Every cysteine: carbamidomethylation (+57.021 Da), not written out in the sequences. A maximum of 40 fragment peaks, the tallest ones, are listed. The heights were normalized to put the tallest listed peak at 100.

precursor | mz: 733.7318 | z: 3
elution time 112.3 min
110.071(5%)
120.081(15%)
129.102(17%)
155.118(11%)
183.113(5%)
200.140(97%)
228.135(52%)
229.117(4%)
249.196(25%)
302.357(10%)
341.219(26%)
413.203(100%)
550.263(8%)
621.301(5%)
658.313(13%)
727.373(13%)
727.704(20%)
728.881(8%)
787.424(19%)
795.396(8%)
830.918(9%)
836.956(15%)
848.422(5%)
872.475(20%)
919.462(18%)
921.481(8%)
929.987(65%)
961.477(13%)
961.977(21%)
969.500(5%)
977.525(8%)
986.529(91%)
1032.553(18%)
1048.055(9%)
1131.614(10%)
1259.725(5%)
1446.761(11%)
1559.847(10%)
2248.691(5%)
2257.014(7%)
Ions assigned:
  413.203 y4
  550.263 y5 +H
  621.301 y6 +A
  848.422 y8 +NL
  919.462 y9 +A
  1032.553 y10 +L
  1131.614 y11 +V
  787.424 y15(2+)
  836.956 y16(2+) +V
  872.475 y17(2+) +A
  929.987 y18(2+) +D
  986.529 y19(2+) +L
  228.135 b2 +NL
  341.219 b3 +L
  921.481 y18-17(2+)
  977.525 y19-18(2+)
  200.140 a2
  229.117 internal LD
  110.071 imm(H)
Match: NLLDAVDQAKVLANLAHPPAE, secure, 99%
Backbone bonds with an ion: 12 of 20
Protein match: Protein-tyrosine kinase 2-beta (PTK2B, Q14289)
Location: 989-1009
Species: Homo sapiens
Residues whose order the peaks leave open: N1-L2, D7-K10, N14-L15, P18-E21

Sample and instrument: Source organism: Homo sapiens. Sample details: material: cultured breast cancer cells. Fragmentation | HCD.